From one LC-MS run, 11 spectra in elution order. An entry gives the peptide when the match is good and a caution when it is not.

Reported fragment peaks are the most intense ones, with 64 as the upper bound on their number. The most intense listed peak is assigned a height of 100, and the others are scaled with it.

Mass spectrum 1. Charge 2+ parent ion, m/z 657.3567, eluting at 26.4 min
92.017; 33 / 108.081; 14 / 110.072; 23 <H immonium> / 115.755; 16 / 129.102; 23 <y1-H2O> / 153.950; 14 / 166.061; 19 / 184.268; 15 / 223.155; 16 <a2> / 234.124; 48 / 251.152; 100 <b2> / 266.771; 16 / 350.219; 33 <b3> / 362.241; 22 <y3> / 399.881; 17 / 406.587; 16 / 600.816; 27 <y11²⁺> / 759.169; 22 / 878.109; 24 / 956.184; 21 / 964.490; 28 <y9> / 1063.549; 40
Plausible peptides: {"LHVEVTASN[Deamidated]SKK": "80%", "none of these": "20%"}

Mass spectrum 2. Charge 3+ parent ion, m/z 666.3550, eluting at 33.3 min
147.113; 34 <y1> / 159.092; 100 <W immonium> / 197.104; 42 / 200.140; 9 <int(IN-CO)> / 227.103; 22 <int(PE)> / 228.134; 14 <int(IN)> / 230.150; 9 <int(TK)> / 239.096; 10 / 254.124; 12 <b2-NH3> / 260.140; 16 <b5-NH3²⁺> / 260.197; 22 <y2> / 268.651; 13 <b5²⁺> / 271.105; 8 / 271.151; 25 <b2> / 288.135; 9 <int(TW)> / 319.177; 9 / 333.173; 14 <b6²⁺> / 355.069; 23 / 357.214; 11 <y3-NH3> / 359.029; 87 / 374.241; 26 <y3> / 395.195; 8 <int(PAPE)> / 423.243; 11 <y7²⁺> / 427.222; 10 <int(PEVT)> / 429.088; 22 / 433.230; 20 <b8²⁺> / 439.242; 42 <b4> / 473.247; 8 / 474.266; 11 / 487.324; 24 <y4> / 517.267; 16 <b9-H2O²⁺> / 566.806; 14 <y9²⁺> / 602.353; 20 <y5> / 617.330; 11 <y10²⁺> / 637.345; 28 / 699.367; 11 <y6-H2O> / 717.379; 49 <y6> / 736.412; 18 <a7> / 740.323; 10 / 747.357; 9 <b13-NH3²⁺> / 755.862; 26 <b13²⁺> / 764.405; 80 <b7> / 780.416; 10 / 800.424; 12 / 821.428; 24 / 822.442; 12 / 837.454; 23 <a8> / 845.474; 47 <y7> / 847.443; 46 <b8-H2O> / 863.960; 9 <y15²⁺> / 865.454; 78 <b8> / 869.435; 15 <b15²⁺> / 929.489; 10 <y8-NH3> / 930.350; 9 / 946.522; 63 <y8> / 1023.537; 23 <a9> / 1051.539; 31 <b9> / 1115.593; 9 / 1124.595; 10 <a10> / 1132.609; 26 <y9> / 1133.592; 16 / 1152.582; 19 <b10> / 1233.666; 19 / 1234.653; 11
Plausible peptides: {"[Carbamidomethyl]-GRPAPEVTWTKDDINLK": "70%", "none of these": "30%"}

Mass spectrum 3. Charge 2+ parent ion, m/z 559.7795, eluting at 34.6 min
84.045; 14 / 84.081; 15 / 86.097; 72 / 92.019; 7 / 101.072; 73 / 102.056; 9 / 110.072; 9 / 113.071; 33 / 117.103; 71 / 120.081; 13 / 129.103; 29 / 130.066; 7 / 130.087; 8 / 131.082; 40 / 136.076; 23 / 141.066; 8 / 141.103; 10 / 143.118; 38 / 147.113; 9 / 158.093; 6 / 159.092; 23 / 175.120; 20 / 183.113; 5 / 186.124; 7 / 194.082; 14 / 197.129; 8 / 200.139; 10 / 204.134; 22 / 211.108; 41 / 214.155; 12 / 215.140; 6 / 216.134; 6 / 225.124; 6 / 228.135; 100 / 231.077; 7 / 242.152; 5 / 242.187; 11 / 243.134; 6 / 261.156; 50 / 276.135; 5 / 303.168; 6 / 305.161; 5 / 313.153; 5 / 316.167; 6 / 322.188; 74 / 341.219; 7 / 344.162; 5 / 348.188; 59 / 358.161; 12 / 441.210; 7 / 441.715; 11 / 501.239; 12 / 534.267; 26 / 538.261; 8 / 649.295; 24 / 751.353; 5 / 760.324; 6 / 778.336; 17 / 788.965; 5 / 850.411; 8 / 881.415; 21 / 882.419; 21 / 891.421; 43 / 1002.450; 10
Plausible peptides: no peptide assigned

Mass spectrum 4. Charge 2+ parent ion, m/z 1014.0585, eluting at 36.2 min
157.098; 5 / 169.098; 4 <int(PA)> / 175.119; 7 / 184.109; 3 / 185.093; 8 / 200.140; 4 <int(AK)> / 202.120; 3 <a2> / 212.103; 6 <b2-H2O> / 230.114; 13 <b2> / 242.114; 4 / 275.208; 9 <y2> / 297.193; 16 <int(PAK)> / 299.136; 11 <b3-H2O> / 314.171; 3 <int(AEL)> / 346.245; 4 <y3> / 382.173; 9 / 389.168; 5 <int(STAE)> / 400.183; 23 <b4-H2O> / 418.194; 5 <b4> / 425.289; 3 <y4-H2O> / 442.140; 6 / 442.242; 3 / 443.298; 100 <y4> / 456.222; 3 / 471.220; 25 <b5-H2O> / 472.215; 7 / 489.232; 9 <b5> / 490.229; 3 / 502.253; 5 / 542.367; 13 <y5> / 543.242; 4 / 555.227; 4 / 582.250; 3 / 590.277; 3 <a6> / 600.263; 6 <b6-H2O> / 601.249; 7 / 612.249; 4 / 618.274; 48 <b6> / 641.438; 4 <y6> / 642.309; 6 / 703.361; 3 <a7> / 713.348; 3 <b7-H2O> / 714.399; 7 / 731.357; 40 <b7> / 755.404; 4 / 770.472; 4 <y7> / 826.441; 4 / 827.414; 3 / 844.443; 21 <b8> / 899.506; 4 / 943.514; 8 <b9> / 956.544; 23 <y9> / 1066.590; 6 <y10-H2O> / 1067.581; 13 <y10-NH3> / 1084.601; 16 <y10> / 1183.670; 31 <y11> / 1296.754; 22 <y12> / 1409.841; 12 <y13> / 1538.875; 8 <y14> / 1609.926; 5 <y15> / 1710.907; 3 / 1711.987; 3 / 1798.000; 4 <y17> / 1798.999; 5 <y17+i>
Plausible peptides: {"[Carbamidomethyl]-ATSTAELLVQGEEVVPAKK": "70%", "none of these": "30%"}

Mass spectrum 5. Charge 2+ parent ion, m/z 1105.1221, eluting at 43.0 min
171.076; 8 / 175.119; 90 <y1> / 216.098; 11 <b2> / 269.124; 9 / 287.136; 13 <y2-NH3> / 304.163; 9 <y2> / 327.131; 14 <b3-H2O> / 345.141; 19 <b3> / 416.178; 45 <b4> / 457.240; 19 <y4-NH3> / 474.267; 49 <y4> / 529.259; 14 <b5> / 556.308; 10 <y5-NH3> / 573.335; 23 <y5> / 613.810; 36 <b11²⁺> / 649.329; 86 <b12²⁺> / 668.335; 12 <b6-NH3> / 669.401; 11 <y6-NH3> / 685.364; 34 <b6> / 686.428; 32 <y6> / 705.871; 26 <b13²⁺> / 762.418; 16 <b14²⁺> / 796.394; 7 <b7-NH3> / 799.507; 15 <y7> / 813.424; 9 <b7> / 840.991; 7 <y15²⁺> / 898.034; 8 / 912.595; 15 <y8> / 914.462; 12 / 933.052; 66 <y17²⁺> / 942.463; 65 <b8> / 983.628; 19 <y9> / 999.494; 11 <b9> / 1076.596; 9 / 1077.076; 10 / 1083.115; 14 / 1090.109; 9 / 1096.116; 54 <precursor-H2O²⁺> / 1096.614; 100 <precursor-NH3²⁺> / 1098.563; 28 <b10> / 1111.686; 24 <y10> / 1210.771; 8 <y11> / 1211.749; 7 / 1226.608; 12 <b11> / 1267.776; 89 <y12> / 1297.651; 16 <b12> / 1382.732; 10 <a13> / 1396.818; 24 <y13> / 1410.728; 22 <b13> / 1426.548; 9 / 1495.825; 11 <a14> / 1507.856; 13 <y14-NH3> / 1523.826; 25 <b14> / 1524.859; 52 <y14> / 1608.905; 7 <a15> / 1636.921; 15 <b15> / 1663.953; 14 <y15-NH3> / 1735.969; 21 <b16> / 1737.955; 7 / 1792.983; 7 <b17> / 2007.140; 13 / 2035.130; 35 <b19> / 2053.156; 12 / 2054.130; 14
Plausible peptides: {"[Carbamidomethyl]-ASEALRQEGVQALILVGLER": "75%", "none of these": "25%"}

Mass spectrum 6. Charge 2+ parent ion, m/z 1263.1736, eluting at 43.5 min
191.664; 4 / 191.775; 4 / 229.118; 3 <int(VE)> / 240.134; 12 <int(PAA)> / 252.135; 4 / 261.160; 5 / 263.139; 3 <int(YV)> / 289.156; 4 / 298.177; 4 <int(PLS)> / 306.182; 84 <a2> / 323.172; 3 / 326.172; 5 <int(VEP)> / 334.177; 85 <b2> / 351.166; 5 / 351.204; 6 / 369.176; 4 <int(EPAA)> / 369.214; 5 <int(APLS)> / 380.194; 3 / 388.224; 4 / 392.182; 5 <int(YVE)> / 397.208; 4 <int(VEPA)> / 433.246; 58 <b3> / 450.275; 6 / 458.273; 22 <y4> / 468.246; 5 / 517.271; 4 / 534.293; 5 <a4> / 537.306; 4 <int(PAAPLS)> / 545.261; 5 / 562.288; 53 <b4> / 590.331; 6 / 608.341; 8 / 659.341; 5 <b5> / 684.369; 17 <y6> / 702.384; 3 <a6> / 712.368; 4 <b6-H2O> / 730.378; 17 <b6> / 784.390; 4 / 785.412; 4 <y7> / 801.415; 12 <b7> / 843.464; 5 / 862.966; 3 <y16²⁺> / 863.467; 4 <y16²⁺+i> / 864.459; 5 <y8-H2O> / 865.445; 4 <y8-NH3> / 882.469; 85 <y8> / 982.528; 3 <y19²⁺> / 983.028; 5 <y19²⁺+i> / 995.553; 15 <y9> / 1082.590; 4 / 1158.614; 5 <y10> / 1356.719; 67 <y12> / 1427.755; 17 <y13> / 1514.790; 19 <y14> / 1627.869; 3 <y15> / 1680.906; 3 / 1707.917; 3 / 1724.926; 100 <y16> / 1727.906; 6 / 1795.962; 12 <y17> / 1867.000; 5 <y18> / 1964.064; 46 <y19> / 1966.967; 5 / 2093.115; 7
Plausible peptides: {"[Carbamidomethyl]-LYVEPAAPLSAPTYIPTPEPVSR": "70%", "none of these": "30%"}

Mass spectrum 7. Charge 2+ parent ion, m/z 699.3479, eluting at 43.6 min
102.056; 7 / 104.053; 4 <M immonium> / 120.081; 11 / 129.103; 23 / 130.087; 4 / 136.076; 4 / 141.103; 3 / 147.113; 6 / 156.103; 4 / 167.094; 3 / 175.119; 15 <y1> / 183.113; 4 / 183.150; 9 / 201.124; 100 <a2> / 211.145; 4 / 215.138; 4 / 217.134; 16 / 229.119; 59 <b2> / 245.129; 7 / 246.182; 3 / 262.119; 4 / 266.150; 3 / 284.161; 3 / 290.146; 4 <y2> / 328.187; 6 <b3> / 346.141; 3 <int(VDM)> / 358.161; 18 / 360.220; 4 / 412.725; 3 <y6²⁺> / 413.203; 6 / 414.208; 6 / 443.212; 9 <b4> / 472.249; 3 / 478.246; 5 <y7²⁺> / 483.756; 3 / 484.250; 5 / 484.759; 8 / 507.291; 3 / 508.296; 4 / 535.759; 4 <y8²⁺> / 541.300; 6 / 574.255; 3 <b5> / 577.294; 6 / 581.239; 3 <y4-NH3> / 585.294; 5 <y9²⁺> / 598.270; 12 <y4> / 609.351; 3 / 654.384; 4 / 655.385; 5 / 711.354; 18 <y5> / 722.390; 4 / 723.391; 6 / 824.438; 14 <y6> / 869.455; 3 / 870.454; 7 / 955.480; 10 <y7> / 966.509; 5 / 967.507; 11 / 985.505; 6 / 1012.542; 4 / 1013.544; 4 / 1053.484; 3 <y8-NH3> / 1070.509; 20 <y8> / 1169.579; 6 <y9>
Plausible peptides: {"DLVDMLLNH[Carbamidomethyl]DR": "75%", "none of these": "25%"}

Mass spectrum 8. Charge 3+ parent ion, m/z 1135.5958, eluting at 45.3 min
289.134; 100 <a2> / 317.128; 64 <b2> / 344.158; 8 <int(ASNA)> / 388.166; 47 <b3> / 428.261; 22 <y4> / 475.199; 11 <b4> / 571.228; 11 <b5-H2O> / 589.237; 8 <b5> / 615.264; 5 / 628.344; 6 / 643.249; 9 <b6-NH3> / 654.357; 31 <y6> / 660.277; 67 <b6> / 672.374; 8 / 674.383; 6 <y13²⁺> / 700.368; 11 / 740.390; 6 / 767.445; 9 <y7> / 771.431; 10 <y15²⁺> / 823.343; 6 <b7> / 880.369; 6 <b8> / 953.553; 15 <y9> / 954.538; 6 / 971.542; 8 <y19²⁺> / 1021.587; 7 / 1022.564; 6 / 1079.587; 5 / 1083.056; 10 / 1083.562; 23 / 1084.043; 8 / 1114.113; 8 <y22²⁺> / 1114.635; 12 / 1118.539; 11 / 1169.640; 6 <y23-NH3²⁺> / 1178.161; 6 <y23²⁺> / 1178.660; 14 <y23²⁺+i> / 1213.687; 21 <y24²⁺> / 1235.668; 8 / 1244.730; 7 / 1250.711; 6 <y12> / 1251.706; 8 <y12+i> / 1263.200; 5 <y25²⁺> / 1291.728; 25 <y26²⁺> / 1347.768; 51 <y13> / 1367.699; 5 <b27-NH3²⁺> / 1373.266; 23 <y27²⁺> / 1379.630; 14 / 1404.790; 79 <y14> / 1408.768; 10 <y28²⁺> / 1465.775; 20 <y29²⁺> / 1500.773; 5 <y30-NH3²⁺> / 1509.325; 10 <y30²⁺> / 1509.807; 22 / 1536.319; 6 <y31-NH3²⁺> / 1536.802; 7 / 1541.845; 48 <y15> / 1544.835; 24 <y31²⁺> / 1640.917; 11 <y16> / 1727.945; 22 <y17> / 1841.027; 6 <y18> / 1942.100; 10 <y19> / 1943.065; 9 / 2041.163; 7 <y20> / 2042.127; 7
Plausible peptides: {"[Carbamidomethyl]-C[Carbamidomethyl]VASNAYGVAQSVVTLSVHGPPTVSVLPEGPVR": "70%", "none of these": "30%"}

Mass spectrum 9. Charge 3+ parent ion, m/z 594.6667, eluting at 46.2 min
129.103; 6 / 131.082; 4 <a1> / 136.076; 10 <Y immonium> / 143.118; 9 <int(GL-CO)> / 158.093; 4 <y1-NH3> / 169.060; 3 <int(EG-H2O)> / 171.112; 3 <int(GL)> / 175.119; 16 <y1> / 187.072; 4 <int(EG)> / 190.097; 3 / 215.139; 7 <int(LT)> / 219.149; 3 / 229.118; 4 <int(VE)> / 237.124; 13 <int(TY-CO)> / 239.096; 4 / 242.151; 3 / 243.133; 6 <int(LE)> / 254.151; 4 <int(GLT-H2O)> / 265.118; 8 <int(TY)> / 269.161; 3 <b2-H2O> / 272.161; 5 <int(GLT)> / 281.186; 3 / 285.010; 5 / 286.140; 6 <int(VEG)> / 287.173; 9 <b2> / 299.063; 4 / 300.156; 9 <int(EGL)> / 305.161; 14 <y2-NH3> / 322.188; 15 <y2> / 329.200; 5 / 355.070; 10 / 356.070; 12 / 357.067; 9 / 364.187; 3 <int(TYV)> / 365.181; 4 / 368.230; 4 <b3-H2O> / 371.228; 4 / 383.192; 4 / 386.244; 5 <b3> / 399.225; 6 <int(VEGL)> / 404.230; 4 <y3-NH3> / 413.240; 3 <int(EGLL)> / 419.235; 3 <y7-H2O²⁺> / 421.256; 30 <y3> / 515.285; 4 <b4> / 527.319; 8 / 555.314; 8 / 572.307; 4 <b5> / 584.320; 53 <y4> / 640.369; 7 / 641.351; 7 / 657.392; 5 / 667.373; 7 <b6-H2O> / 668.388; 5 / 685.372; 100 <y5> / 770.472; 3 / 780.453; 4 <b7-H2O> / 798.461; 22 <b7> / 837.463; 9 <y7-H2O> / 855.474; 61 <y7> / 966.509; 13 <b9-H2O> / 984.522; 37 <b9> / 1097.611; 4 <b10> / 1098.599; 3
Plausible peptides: {"[Carbamidomethyl]-TKVEGLLEGLTYVFR": "75%", "none of these": "25%"}

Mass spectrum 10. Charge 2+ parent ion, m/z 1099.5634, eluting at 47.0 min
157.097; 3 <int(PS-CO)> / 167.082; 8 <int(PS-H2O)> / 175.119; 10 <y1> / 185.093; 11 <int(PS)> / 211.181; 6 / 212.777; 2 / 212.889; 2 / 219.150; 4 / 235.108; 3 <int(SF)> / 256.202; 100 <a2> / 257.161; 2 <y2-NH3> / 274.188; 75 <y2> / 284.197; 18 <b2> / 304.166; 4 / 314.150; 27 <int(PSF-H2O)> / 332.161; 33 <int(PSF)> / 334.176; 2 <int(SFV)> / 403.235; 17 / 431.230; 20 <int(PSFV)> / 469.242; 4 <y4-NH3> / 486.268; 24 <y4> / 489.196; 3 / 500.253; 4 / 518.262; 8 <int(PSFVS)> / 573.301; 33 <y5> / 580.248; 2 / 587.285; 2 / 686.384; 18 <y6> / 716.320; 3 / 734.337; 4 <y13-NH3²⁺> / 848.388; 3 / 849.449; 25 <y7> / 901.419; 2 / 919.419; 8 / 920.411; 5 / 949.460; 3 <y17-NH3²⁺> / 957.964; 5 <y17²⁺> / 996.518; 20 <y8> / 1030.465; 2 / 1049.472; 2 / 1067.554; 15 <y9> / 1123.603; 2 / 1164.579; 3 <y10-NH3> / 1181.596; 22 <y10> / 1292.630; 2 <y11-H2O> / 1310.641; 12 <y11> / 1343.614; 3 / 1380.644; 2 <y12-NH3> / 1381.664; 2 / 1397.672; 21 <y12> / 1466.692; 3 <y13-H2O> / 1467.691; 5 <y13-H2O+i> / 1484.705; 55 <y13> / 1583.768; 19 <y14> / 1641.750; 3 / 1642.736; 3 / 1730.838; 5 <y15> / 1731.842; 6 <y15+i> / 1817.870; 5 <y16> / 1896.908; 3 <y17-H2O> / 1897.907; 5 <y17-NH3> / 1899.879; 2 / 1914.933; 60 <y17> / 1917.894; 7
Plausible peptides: {"[Carbamidomethyl]-LLPSFVSSENAFYLSPDVR": "50%", "none of these": "50%"}

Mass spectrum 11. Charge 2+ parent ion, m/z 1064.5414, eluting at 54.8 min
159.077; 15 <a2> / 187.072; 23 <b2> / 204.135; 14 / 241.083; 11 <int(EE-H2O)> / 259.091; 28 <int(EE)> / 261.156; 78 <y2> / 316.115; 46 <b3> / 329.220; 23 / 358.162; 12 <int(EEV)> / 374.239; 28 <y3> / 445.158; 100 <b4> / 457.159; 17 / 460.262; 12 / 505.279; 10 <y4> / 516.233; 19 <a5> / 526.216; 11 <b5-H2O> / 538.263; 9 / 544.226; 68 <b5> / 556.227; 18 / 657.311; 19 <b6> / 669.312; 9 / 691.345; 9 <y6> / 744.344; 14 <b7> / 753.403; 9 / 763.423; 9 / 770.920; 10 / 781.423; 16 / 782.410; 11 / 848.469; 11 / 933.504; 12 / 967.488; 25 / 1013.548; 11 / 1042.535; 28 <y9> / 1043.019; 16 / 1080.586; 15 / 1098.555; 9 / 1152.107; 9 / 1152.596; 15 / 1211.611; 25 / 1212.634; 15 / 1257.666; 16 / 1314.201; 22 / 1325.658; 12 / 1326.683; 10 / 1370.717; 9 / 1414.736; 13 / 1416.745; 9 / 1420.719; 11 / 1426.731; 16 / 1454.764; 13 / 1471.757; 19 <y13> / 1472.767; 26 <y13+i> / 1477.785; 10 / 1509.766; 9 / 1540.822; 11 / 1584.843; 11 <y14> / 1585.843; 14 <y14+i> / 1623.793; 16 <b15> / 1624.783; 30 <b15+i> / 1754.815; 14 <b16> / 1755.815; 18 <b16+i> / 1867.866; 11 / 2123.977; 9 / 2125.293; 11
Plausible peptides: {"DAEEVISQTIHTIADMIKN": "99%"}

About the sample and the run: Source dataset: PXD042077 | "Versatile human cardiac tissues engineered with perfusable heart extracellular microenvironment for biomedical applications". Taxonomy: Sus scrofa domesticus. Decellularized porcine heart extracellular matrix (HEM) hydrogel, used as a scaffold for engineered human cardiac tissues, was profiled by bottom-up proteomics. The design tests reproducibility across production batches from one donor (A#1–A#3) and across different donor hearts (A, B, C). Experimental condition: material: decellularized heart extracellular matrix hydrogel. Enzyme used for proteolysis: trypsin. The mass spectrometer used was Q Exactive HF, with HCD as the fragmentation method.